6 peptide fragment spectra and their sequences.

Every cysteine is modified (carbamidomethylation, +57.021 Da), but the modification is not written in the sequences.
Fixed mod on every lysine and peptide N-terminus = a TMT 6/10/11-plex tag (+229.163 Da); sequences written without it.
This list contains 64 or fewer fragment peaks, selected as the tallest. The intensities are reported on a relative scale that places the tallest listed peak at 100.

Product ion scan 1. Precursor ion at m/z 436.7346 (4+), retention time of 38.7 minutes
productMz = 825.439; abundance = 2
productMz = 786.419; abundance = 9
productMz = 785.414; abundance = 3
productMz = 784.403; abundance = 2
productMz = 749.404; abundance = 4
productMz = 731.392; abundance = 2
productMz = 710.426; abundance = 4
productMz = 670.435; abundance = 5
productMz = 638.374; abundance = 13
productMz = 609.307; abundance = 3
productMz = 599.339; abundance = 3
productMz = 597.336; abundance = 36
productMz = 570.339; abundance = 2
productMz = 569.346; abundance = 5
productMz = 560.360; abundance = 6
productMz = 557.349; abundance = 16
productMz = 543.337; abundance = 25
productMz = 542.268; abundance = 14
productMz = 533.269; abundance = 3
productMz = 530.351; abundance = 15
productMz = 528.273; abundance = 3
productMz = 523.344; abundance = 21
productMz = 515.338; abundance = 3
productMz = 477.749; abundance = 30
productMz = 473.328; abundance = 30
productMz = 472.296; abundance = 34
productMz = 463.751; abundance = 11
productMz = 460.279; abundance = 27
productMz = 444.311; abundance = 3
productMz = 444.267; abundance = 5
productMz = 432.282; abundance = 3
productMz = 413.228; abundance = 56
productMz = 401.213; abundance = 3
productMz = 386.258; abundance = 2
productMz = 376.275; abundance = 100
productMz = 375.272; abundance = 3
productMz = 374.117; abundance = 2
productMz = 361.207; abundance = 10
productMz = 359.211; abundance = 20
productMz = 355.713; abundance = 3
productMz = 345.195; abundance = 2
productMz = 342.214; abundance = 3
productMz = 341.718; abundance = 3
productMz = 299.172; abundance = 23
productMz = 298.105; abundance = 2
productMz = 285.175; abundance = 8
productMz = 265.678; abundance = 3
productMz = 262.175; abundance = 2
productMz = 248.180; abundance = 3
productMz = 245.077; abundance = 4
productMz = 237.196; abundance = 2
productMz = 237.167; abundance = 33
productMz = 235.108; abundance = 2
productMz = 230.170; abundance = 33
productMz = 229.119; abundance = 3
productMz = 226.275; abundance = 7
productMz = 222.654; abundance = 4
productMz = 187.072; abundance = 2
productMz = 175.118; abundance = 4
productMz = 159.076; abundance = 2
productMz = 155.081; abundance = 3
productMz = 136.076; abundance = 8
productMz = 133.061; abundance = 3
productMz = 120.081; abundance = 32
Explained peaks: y1 = 376.275, y2 = 473.328, y2(2+) = 237.167, y3 = 530.351, y3(2+) = 265.678, b1 = 361.207, b2 = 460.279, b3 = 597.336, b3(2+) = 299.172, b4 = 710.426, b4(2+) = 355.713, b5(2+) = 413.228, b6(2+) = 477.749, b7(2+) = 542.268, b7-H2O(2+) = 533.269, a2 = 432.282, a3 = 569.346, int GP = 155.081, int ID = 229.119, int DE = 245.077, int DEE = 374.117, whole tag = 230.170
Peptide matches: {"MVHIDEEMGPK": 0.99}
Explained intensity: 60%
Observed mass: 1742.909 Da

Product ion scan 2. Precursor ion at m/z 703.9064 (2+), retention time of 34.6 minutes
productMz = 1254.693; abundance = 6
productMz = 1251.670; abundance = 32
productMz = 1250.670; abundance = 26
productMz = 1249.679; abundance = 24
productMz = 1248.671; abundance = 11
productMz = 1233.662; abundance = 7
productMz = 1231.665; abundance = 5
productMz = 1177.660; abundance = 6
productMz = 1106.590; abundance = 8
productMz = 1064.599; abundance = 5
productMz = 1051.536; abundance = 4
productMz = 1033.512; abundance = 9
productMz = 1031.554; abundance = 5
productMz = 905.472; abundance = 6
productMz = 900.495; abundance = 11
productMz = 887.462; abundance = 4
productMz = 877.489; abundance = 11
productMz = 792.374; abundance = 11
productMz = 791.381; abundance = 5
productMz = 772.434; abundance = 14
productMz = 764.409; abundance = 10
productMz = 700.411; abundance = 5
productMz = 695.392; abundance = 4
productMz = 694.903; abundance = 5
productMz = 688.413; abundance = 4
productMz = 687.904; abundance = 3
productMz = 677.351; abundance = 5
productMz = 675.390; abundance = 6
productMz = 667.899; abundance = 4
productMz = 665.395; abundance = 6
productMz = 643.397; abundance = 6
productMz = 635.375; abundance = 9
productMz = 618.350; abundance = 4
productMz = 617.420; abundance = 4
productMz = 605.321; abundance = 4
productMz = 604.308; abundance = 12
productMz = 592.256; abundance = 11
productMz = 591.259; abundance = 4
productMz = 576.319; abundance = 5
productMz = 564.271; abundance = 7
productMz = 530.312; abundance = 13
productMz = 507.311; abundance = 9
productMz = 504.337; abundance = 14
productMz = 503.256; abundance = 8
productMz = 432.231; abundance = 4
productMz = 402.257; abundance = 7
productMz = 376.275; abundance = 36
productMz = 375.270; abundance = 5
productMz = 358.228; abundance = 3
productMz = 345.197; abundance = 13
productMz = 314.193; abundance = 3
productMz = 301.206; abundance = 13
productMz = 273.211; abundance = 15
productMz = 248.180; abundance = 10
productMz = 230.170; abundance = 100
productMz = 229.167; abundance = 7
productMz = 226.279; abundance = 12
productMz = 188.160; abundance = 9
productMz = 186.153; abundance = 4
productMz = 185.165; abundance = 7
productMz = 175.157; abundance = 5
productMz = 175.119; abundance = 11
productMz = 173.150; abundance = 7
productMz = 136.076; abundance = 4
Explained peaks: y1 = 376.275, y2 = 507.311, y3 = 635.375, y4 = 764.409, y5 = 877.489, y7 = 1106.590, b1 = 301.206, b2 = 402.257, b3 = 530.312, b4 = 643.397, b5 = 772.434, b6 = 900.495, b7 = 1031.554, y3-NH3 = 618.350, a1 = 273.211, precursor-H2O(2+) = 694.903, precursor-NH3(2+) = 695.392, whole tag = 230.170
Peptide matches: {"ATQLEQMK": 0.99}
Explained intensity: 43%
Observed mass: 1405.798 Da

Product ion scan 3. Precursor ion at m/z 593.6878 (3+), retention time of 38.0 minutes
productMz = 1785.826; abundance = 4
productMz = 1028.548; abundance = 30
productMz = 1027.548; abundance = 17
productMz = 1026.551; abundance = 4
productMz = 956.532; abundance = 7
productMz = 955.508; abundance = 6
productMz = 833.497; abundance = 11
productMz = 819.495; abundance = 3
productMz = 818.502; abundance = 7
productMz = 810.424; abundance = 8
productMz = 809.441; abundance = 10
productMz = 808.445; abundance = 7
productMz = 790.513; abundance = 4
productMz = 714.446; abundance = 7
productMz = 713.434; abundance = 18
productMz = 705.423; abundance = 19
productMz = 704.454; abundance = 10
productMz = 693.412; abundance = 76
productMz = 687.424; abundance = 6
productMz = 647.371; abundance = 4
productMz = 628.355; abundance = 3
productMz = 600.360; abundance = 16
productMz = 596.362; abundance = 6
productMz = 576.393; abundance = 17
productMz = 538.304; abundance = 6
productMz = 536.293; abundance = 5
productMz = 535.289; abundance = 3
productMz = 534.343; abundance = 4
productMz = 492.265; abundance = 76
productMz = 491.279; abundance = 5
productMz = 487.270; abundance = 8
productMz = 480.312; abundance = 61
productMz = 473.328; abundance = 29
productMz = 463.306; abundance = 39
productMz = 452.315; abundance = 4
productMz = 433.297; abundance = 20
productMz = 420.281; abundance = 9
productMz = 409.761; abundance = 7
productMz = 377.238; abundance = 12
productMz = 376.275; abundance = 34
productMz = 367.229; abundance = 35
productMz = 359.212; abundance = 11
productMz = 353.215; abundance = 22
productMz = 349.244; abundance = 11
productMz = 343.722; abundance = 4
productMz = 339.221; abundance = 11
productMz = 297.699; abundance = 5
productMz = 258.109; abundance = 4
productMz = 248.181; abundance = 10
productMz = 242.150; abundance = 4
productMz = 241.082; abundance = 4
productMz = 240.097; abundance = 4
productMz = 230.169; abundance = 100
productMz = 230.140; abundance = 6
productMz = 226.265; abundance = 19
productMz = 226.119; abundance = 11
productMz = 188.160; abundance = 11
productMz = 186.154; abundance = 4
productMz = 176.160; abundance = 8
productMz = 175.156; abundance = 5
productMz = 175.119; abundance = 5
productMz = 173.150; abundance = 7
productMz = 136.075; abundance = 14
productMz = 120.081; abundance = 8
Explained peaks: y1 = 376.275, y2 = 463.306, y3 = 576.393, y4 = 704.454, y5 = 833.497, b1 = 367.229, b2 = 480.312, b4 = 705.423, b4(2+) = 353.215, b5 = 818.502, b5(2+) = 409.761, b7(2+) = 538.304, y4-H2O(2+) = 343.722, b4-H2O = 687.424, a2 = 452.315, a5 = 790.513, whole tag = 230.169
Peptide matches: {"HIPQLQEQLSK": 0.99}
Explained intensity: 41%
Observed mass: 1778.042 Da

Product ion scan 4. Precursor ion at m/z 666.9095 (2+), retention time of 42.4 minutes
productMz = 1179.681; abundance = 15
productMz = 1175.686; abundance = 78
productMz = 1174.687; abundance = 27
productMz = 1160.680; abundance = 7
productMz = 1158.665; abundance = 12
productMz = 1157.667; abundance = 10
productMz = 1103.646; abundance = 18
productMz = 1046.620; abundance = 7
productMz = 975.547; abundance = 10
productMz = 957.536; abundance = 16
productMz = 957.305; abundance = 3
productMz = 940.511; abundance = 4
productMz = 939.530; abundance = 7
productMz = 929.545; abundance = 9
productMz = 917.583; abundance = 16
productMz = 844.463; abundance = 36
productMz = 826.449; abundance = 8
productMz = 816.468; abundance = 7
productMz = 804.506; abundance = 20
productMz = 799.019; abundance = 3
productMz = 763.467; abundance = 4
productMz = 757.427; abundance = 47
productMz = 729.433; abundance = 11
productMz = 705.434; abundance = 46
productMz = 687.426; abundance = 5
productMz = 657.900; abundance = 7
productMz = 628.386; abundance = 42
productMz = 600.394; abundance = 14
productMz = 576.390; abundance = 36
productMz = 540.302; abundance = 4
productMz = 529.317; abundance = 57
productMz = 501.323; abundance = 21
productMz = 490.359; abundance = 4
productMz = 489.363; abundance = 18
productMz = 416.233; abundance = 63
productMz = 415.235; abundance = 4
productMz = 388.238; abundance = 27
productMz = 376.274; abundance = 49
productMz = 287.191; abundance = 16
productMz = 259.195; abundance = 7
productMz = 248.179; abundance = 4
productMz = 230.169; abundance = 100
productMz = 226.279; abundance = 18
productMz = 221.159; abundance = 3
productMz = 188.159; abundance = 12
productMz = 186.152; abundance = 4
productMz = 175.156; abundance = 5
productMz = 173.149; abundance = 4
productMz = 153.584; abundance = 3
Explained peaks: y1 = 376.274, y2 = 489.363, y3 = 576.390, y4 = 705.434, y5 = 804.506, y6 = 917.583, y7 = 1046.620, b1 = 287.191, b2 = 416.233, b3 = 529.317, b4 = 628.386, b5 = 757.427, b6 = 844.463, b7 = 957.536, y4-H2O = 687.426, b6-H2O = 826.449, b7-H2O = 939.530, a1 = 259.195, a2 = 388.238, a3 = 501.323, a4 = 600.394, a5 = 729.433, a6 = 816.468, a7 = 929.545, precursor-H2O(2+) = 657.900, whole tag = 230.169
Peptide matches: {"GELVESLK": 0.99}
Explained intensity: 73%
Observed mass: 1331.804 Da

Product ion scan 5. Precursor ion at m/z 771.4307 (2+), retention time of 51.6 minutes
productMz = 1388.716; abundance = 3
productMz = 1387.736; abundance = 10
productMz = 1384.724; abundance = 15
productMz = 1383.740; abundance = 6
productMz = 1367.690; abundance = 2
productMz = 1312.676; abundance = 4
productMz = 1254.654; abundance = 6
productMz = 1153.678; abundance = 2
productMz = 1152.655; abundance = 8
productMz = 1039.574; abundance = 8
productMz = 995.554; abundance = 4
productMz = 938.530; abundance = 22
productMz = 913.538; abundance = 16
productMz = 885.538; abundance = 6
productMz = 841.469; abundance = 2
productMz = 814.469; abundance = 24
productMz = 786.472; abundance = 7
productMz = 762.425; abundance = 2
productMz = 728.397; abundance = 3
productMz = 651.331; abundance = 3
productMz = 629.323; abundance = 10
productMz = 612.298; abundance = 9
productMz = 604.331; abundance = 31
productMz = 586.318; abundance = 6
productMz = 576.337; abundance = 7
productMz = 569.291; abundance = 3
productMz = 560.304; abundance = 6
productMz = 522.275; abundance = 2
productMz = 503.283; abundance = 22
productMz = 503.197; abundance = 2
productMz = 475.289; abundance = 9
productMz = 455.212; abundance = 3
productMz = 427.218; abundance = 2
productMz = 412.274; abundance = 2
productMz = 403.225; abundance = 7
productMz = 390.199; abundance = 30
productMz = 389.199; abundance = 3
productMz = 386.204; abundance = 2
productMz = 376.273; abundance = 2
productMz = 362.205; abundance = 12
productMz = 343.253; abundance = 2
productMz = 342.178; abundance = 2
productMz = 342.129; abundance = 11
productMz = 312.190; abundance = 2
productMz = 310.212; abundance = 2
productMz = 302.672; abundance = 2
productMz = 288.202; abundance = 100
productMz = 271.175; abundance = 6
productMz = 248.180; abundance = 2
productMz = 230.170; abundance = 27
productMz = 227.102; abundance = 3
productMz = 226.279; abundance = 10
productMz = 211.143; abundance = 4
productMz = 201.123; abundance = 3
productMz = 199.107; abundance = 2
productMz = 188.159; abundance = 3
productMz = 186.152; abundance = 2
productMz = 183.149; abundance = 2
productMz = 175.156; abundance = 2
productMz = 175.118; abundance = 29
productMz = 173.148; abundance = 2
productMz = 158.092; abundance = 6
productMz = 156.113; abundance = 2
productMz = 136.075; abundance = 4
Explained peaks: y1 = 175.118, y2 = 288.202, y3 = 403.225, y5 = 629.323, y6 = 728.397, y7 = 841.469, y8 = 938.530, y9 = 1039.574, y10 = 1152.655, b1 = 390.199, b2 = 503.283, b3 = 604.331, b5 = 814.469, b6 = 913.538, b9 = 1254.654, y1-NH3 = 158.092, y2-NH3 = 271.175, y3-NH3 = 386.204, y5-NH3 = 612.298, b3-H2O = 586.318, a1 = 362.205, a2 = 475.289, a3 = 576.337, a5 = 786.472, a6 = 885.538, precursor-H2O(2+) = 762.425, int PL-CO = 183.149, int TP = 199.107, int PL = 211.143, int PE = 227.102, int PLV = 310.212, int LTP = 312.190, int PED = 342.129, int PEDL = 455.212, int PLVPED = 651.331, whole tag = 230.170
Peptide matches: {"CLTPLVPEDLR": 0.99}
Explained intensity: 81%
Observed mass: 1540.847 Da

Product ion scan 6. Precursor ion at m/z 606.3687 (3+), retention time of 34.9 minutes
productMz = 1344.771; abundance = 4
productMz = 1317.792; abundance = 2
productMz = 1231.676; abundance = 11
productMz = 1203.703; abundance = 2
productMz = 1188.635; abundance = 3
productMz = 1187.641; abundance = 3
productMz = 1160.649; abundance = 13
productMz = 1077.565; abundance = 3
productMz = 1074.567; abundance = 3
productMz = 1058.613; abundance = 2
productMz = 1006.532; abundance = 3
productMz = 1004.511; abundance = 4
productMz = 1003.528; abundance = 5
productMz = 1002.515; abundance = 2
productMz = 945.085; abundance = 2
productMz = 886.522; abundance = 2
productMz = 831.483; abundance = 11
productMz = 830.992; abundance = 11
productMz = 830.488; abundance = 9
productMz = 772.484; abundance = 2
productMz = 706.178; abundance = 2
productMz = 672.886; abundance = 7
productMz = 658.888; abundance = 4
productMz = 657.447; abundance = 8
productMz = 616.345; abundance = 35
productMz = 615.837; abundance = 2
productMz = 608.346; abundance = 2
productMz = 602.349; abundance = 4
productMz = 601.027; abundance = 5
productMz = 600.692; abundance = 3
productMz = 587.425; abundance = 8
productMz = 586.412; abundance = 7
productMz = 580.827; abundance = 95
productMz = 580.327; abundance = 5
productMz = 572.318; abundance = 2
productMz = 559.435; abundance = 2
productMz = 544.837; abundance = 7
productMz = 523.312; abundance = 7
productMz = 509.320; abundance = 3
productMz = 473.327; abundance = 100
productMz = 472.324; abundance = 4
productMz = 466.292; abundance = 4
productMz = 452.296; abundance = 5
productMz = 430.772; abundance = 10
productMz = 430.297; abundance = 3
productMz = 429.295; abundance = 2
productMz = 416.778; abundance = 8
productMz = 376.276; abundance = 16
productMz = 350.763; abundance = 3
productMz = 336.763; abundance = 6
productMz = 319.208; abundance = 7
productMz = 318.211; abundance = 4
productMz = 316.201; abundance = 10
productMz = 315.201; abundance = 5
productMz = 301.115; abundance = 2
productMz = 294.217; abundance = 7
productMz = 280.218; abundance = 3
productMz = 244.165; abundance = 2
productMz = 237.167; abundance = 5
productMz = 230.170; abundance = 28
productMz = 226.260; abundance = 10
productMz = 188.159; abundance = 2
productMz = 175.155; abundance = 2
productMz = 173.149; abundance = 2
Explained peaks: y1 = 376.276, y2 = 473.327, y2(2+) = 237.167, y3 = 586.412, y4 = 657.447, y5 = 772.484, y6 = 886.522, y9(2+) = 615.837, b1 = 587.425, b1(2+) = 294.217, b2(2+) = 350.763, b3(2+) = 430.772, b4(2+) = 466.292, b5(2+) = 523.312, b6 = 1160.649, b6(2+) = 580.827, b7 = 1231.676, b7(2+) = 616.345, b8 = 1344.771, b8(2+) = 672.886, b6-NH3(2+) = 572.318, a1 = 559.435, precursor-NH3(3+) = 600.692, int AND = 301.115, whole tag = 230.170, precursor-NH3(3+) 13C = 601.027
Peptide matches: {"KICANDAIPK": 0.99}
Explained intensity: 69%
Observed mass: 1816.084 Da

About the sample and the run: Organism: Homo sapiens. Enzymatic digestion was performed using trypsin. MS instrument: Orbitrap Fusion | fragmentation: HCD.